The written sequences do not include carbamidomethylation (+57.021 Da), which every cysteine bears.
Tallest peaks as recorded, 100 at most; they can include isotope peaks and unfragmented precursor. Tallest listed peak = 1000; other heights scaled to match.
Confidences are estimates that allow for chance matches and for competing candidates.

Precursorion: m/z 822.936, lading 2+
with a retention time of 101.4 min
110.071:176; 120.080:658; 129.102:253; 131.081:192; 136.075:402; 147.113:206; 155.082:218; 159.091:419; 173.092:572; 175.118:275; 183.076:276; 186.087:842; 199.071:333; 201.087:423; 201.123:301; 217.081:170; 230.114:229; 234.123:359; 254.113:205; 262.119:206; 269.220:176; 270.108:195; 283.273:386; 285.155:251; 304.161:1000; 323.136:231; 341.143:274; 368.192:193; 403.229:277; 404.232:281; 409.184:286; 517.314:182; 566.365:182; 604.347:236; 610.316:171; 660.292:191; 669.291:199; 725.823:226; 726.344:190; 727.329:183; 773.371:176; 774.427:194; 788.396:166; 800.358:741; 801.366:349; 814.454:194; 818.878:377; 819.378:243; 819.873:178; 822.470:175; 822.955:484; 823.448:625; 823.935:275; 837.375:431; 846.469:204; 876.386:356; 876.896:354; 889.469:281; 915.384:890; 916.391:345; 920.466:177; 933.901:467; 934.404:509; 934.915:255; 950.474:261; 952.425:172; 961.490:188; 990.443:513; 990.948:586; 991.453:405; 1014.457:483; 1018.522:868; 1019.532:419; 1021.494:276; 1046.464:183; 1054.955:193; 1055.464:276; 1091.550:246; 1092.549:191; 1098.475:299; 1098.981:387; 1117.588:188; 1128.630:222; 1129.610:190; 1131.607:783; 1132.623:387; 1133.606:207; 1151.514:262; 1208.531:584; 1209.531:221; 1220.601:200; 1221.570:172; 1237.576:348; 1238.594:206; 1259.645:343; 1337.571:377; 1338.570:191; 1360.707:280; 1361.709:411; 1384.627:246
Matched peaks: 147.11 [y1], 404.23 [y3], 517.31 [y4], 604.35 [y5], 889.47 [y8], 1018.52 [y9], 1131.61 [y10], 1259.65 [y11], 1360.71 [y12], 186.09 [b2], 285.16 [b3], 129.10 [y1-H2O], 201.12 [y2-NH3], 368.19 [b4-H2O], 610.32 [b6-NH3], 159.09 [immonium W], 1019.53 [y9 iso1], 1361.71 [y12 iso1]
First choice: ANVTQIEDAVSLWAK
Match probability: 99%
PTMs: none
Matched intensity: 21%
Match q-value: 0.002
Protein match: Splicing factor 3A subunit 3 (SF3A3, Q12874)
Residues: 447-461
Organism: Homo sapiens
Observed mass: 1643.857 Da
Cleavage: one end was not made by the enzyme

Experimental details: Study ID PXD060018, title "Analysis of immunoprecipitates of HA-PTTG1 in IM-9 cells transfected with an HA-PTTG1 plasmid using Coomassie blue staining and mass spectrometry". Biological source: Homo sapiens. Sample details: strain: IM-9; material: cells; genotype: overexpression of HA-PTTG1; treatment: anti-HA immunoprecipitation (bait HA-PTTG1); extract: anti-HA agarose immunoprecipitate, SDS-PAGE gel bands. The protein sample was treated with trypsin for digestion. For these measurements the instrument was LTQ Orbitrap and fragmentation was done by HCD.